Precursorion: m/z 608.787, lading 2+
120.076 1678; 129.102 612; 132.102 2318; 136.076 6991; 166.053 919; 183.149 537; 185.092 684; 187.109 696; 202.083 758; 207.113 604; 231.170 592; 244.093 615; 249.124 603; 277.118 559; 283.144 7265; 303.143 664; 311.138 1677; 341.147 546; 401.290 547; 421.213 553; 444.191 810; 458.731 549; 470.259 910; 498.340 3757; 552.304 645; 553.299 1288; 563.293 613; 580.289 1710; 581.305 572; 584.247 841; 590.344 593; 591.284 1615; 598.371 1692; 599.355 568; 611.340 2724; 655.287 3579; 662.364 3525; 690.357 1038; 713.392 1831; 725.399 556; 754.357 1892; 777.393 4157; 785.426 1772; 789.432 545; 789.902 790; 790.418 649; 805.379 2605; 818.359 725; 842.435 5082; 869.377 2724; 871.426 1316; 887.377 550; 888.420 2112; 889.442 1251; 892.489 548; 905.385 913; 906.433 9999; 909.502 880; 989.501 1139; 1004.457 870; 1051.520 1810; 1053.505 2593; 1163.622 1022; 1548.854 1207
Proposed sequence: YFEDVRLQM[Oxidation] (prob. 99%)
Modified residues: oxidation on M9; Molecular formula: C54H81N13O17S; Calculated monoisotopic mass: 1215.5594 Da; From protein: Eukaryotic elongation factor 2 kinase (EEF2K, O00418); Position in protein: 181-189; Protein's organism: Homo sapiens; Neutral mass: 1215.559 Da
Peak assignments: Imm-Y (136.076), y1 (166.053), a2 (283.144), b2 (311.138), y4 (563.293), y5-CH4SO (598.371), y5 (662.364), y6-CH4SO (713.392), y6 (777.393), y7-CH4SO (842.435), y7-H2O (888.420), y7 (906.433), y8-CH4SO (989.501), b8 (1051.520), y8 (1053.505)

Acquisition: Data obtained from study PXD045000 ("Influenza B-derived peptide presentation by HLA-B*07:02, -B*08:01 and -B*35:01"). Organism of origin: Homo sapiens. The sample: strain: C1R.B*07:02; material: B-lymphoblastoid cells; genotype: transfected with HLA-B*07:02; treatment: uninfected; extract: HLA class I peptides immunopurified with W6/32 antibody; fraction: pool 3. Digestion enzyme: none used. Instrument | Q Exactive.